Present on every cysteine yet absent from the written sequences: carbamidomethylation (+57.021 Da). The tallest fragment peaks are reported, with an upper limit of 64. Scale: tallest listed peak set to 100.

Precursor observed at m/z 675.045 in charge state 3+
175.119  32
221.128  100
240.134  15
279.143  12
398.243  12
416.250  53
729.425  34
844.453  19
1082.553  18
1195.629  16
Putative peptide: EKGTSVLLITHDLGLAAER
ID confidence: fairly high
Mods: none
Share of listed intensity explained: 43%
Bonds covered: 5 of 18
Observed mass: 2022.113 Da
Order taken from the database: E1-L8, T10-H11, L13-E18
Peaks accounted for: y1 (175.119), b2-H2O (240.134), y7 (729.425), y8 (844.453), y10 (1082.553), y11 (1195.629)

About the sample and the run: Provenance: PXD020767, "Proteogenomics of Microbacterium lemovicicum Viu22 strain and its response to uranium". Species: Microbacterium sp. LEw-1055. Experimental condition: strain: Viu22. For digestion, trypsin was used. Analysis was carried out on Q Exactive HF.